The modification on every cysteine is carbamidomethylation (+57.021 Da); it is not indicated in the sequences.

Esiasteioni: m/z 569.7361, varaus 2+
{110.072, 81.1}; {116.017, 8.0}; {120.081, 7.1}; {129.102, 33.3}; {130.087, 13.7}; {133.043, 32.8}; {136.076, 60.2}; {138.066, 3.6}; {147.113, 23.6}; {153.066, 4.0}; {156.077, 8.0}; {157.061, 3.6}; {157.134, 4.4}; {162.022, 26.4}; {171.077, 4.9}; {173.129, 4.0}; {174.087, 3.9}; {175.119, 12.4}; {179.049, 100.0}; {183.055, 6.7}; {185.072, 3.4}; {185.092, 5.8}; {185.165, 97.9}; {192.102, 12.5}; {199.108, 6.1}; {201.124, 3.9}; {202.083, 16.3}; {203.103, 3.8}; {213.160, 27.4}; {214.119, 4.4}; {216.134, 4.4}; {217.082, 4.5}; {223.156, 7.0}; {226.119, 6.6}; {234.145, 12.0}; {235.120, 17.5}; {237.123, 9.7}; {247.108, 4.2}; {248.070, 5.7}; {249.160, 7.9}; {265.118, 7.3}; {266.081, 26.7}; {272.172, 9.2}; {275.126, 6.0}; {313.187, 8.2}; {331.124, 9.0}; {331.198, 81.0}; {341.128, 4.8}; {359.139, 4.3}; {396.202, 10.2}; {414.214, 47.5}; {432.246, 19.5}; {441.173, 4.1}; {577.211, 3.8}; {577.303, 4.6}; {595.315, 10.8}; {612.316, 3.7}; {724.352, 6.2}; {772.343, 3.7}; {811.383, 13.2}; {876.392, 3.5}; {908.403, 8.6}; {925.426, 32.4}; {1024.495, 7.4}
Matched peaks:
ion	m/z
y1	179.05
y2	266.08
b3	414.21
b5	612.32
b6	772.34
y2-H2O	248.07
b3-H2O	396.20
a2	249.16
internal-PTC-H2O	341.13
internal-PTC	359.14
immonium H	110.07
immonium C(cam)	133.04
immonium Y	136.08
Best candidate: YLHPTCTSC 99%
Chemical formula: C47H71N13O16S2
Theoretical neutral mass: 1137.4583 Da
Mass error: -0.6 ppm
Share of listed intensity explained: 37%
Bond coverage: 5 of 8
Termini: one end was not made by the enzyme
Residues whose order the peaks leave open: Y1-H3, P4-T5

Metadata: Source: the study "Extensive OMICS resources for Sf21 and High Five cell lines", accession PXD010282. Species in the dataset: Spodoptera frugiperda and Trichoplusia ni. Sample details: strain: Sf21; material: cells; extract: tryptic peptides, high pH reversed-phase prefractionated; method: MaxQuant Andromeda peak list, HCD FTMS. Cleaved with trypsin. Processing: isotope clusters collapsed and converted to charge 1; other peaks left as measured.